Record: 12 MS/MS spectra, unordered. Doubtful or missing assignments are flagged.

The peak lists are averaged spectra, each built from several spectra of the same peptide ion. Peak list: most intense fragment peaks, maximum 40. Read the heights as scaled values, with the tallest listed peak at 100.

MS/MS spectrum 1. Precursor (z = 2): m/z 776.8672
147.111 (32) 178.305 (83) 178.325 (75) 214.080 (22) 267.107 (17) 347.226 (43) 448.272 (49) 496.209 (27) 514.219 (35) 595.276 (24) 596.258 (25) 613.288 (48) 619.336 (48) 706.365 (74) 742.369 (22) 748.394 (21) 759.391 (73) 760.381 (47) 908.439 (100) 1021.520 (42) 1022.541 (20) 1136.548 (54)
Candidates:
1) GSSGQDLMASGNTTVK (secure, 99%)
Molecular formula: C61H105N19O26S
Organism: Escherichia coli
Order not fixed by the main ion series: G1-Q5, M8-A9, G11-N12, T14-V15
Labelled peaks: 147.111 y1, 214.080 b3-H2O, 347.226 y3, 448.272 y4, 619.336 y6, 706.365 y7, 759.391 y8-H2O, 760.381 y8-NH3, 908.439 y9, 1021.520 y10, 1022.541 y10 M+1, 1136.548 y11

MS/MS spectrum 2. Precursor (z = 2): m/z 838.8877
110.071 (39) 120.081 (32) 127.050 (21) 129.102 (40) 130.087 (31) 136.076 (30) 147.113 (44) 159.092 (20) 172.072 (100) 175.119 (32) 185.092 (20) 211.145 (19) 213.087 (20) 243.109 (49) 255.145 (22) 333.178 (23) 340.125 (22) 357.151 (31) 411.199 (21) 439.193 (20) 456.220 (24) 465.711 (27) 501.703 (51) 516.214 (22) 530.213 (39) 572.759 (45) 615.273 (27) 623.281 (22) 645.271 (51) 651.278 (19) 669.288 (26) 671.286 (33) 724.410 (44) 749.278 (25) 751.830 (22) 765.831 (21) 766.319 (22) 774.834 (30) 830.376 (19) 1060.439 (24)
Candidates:
1) GNANVVFFDGITAGEK plus a potassium ion in place of a proton (+37.956 Da), site not determined (probable, 90%)
Organism: Escherichia coli
Labelled peaks: 120.081 imm F, 129.102 y1-H2O, 130.087 y1-NH3, 147.113 y1, 172.072 b2, 243.109 b3, 333.178 y3, 340.125 b4-NH3, 357.151 b4, 439.193 b5-NH3, 456.220 b5, 830.376 precursor-NH3^2+

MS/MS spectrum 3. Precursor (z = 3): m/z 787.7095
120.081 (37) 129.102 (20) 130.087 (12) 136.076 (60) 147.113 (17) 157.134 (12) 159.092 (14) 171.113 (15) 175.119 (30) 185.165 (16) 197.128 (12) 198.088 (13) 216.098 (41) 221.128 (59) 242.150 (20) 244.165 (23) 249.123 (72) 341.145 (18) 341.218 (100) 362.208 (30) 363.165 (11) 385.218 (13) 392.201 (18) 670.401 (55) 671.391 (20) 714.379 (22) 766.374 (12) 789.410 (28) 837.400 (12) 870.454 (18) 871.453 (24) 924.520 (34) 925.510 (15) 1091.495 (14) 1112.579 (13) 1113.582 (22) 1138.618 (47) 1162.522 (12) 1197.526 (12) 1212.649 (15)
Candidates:
1) GSSQLSQFMDQNNPLSEITHK (probable, 90%)
Molecular formula: C99H157N29O36S
Organism: Escherichia coli
Order not fixed by the main ion series: G1-Q7, F8-N13, P14-L15, S16-I18, T19-H20
Labelled peaks: 120.081 imm F, 129.102 y1-H2O, 130.087 y1-NH3, 147.113 y1, 385.218 y3, 714.379 y6, 837.400 y14^2+, 924.520 y8, 925.510 y8 M+1

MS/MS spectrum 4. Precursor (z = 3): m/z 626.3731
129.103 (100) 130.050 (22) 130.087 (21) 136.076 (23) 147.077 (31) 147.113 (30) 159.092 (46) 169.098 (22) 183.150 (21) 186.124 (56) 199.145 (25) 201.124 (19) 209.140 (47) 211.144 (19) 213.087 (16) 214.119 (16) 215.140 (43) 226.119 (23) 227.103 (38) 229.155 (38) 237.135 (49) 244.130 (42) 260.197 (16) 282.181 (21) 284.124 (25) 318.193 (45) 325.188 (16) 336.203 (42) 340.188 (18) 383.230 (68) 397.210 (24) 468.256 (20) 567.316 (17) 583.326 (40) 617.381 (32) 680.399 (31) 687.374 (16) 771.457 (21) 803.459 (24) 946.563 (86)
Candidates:
1) HVVPALWKPEIFSLIK (probable, 90%)
Molecular formula: C93H145N21O20
Order not fixed by the main ion series: H1-V2, P4-L6, P9-L14
Labelled peaks: 129.103 y1-H2O, 130.087 y1-NH3, 147.113 y1, 159.092 imm W, 209.140 a2, 237.135 b2, 260.197 y2, 282.181 internal-PAL, 318.193 b3-H2O, 336.203 b3, 340.188 internal-PEI, 468.256 internal-PALW, 617.381 b6, 687.374 internal-PEIFSL, 771.457 y13^2+, 803.459 b7, 946.563 y8

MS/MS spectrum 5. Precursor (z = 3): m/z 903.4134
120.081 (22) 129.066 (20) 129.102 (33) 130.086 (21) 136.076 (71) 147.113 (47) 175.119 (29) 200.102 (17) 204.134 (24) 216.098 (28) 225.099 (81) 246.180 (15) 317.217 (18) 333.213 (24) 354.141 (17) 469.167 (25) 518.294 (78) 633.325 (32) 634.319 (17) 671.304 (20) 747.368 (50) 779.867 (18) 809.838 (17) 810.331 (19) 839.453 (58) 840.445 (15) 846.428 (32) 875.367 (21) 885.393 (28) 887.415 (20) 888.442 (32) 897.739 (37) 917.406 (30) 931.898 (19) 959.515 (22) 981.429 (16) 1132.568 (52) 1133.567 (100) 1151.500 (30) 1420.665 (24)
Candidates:
1) HSEDYITAYAHNDTMLVNN[+0.9840]GQSVK (secure, 98%)
Molecular formula: C115H174N32O42S
Organism: Escherichia coli
Order not fixed by the main ion series: H1-S2, Y5-A8, Y9-A10, N12-T14, G20-Q21
Labelled peaks: 129.102 y1-H2O, 130.086 y1-NH3, 136.076 imm Y, 147.113 y1, 216.098 internal-QS, 225.099 b2, 246.180 y2, 333.213 y3, 354.141 b3, 469.167 b4, 518.294 y5, 633.325 y6, 634.319 y6 M+1, 747.368 y7, 809.838 b14^2+, 810.331 b14^2+ M+1, 846.428 y8, 875.367 b15^2+, 887.415 y16-H2O^2+, 897.739 precursor-NH3^3+, 917.406 b8, 931.898 b16^2+, 959.515 y9, 981.429 b17^2+, 1151.500 b10, 1420.665 y13

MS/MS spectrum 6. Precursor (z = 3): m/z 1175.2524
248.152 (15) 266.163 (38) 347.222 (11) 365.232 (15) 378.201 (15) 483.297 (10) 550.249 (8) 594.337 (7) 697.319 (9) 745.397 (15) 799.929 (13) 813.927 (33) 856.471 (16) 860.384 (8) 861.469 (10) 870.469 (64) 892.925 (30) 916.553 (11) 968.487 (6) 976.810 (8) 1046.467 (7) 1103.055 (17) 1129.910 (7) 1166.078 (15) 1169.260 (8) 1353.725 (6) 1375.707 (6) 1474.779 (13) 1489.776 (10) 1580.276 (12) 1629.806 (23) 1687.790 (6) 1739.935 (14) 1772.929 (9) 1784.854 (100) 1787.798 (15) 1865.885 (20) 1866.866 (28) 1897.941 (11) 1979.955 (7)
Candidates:
1) HKVGTATTGDIATVHHLPPTLMAQWYFGDSGSK (probable, 90%)
Molecular formula: C158H239N43O47S
Order not fixed by the main ion series: H1-K2, G4-A6, T7-D10, I11-H15, P19-Q24, G28-D29, S30-K33
Labelled peaks: 248.152 b2-H2O, 266.163 b2, 347.222 b3-H2O, 365.232 b3, 378.201 y4, 550.249 y6, 594.337 b6, 697.319 y7, 745.397 b15^2+, 813.927 b16^2+, 860.384 y8, 861.469 b17-H2O^2+, 870.469 b17^2+, 892.925 y16^2+, 968.487 b10, 1046.467 y9, 1169.260 precursor-H2O^3+, 1489.776 b15, 1580.276 y30^2+, 1629.806 y31^2+, 1687.790 y15, 1739.935 b17, 1784.854 y16, 1897.941 y17

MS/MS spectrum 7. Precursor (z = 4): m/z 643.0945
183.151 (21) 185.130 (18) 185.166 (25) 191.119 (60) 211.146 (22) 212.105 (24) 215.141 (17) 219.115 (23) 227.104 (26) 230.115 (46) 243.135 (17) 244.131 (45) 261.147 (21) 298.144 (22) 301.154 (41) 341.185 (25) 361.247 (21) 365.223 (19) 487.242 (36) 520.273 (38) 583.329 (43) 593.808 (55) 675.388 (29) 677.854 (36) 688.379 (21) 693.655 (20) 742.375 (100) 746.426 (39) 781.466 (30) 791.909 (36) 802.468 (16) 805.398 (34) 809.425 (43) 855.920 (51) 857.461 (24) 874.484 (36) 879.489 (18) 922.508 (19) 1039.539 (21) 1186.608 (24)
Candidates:
1) GRDFIVHVDFPAEVIQAWQTLK (probable, 90%)
Molecular formula: C120H181N31O32
Order not fixed by the main ion series: G1-V6, H7-D9, P11-A12, W18-Q19, T20-K22
Labelled peaks: 212.105 internal-QT-H2O, 215.141 internal-TL, 230.115 internal-QT, 298.144 internal-PAE, 361.247 y3, 520.273 b9^2+, 593.808 b10^2+, 675.388 y5, 677.854 b12^2+, 688.379 b6, 742.375 b13^2+, 746.426 y6, 791.909 b14^2+, 857.461 y7-NH3, 874.484 y7, 1039.539 b9, 1186.608 b10

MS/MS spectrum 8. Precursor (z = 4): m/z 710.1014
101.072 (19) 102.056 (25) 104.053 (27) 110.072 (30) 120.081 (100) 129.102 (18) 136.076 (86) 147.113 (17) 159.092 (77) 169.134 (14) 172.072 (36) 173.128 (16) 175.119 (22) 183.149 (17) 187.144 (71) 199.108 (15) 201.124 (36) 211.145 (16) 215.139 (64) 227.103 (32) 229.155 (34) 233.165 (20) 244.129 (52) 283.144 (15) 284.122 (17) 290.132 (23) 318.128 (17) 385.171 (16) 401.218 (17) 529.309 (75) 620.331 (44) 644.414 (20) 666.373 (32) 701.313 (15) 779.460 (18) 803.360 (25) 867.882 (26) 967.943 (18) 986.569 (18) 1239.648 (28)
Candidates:
1) GNISPSAELFYEDLDEADNIEVIRK (uncertain, 60%)
Labelled peaks: 102.056 imm E, 120.081 imm F, 129.102 y1-H2O, 136.076 imm Y, 147.113 y1, 172.072 b2, 385.171 internal-PSAE, 529.309 y9^2+, 644.414 y5, 986.569 y8

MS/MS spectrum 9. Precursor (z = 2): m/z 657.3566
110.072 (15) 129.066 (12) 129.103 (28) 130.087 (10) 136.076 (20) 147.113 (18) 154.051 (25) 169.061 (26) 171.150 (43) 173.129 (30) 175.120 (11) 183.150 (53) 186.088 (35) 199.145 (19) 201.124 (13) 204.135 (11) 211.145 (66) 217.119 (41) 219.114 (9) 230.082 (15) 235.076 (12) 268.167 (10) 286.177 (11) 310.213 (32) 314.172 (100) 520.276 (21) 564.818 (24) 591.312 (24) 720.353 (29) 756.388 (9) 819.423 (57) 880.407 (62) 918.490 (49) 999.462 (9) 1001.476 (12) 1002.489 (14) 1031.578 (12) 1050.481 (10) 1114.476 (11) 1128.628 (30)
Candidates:
1) GQPLVVEAGTGTGK (secure, 99%)
Molecular formula: C56H96N16O20
Organism: Escherichia coli
Order not fixed by the main ion series: G1-Q2, G9-T12
Labelled peaks: 129.103 y1-H2O, 130.087 y1-NH3, 147.113 y1, 169.061 b2-NH3, 186.088 b2, 204.135 y2, 310.213 internal-PLV, 520.276 y6, 564.818 y12^2+, 591.312 y7, 720.353 y8, 819.423 y9, 918.490 y10, 1031.578 y11, 1128.628 y12

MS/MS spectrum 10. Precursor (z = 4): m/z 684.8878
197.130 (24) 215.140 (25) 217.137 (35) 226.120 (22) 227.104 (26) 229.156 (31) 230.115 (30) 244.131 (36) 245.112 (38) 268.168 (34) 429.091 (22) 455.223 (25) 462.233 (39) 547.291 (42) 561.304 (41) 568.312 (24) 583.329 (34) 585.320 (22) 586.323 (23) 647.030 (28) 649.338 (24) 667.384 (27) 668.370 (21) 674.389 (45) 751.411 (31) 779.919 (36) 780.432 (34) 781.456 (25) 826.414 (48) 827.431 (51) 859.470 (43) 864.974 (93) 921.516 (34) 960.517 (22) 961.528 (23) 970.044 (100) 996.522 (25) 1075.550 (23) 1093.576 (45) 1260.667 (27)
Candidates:
1) GTNTVIVLPIGIGQLGKDTPINWTTK (probable, 90%)
Molecular formula: C124H206N32O37
Organism: Escherichia coli
Order not fixed by the main ion series: G1-I6, V7-L8, G11-I12, Q14-L15, G16-K17, P20-I21, N22-K26
Labelled peaks: 244.131 internal-KD, 268.168 internal-PIG, 455.223 b5-H2O, 568.312 b6-H2O, 586.323 b6, 647.030 y18^3+, 649.338 y5, 667.384 b7-H2O, 668.370 b7-NH3, 751.411 y13^2+, 779.919 y14^2+, 780.432 y14^2+ M+1, 781.456 b8-NH3, 859.470 y7, 864.974 y16^2+, 921.516 y17^2+, 960.517 y8, 961.528 y18-NH3^2+, 970.044 y18^2+, 1075.550 y9, 1260.667 y11

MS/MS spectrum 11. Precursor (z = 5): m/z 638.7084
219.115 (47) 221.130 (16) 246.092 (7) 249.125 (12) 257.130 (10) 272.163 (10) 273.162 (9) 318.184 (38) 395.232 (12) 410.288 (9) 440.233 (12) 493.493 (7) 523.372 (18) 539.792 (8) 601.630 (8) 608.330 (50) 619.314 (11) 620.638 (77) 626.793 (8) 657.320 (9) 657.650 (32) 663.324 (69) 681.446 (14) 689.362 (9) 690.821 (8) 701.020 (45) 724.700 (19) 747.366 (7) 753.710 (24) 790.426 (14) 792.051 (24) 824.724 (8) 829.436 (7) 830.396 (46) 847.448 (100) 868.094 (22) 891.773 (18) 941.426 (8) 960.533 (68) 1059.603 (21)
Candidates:
1) GLTNMALDDSALQGFFGVDRSDRDPQHAR (secure, 99%)
Molecular formula: C134H209N43O46S
Organism: Escherichia coli
Order not fixed by the main ion series: G1-T3, N4-M5, F15-D19, R20-D22, R23-D24, P25-R29
Labelled peaks: 246.092 internal-NM, 272.163 b3, 440.233 y7^2+, 601.630 y15^3+, 608.330 y5, 619.314 y10^2+, 620.638 y16^3+, 663.324 y17^3+, 701.020 y18^3+, 724.700 y19^3+, 753.710 y20^3+, 792.051 y21^3+, 830.396 y22^3+, 868.094 y23^3+, 891.773 y24^3+

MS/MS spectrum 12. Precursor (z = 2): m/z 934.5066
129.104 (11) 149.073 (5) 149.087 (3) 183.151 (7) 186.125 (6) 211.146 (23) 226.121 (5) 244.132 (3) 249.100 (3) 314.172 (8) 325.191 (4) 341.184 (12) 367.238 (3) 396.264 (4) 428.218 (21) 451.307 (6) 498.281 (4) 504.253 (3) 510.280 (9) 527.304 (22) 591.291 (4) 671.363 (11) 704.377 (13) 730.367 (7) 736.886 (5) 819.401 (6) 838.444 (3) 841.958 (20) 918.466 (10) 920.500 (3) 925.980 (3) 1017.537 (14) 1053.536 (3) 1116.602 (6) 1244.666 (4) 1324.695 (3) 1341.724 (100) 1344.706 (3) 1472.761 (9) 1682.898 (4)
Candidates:
1) GKPLMPQVVVDLGSGGTGR (secure, 99%)
Molecular formula: C80H138N24O25S
Organism: Escherichia coli
Order not fixed by the main ion series: G1-K2, P3-L4, G13-R19
Labelled peaks: 183.151 internal-PL-CO, 186.125 b2, 211.146 internal-PL, 226.121 internal-PQ, 314.172 internal-VVD, 325.191 internal-PQV, 396.264 b4, 510.280 b5-NH3, 527.304 b5, 591.291 y7, 671.363 y14^2+, 704.377 y8, 736.886 y15^2+, 819.401 y9, 838.444 b18-H2O^2+, 841.958 y17^2+, 918.466 y10, 1017.537 y11, 1116.602 y12, 1244.666 y13, 1324.695 y14-NH3, 1341.724 y14, 1472.761 y15, 1682.898 y17

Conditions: The sample under study is from Escherichia coli. The data were collected using HCD fragmentation.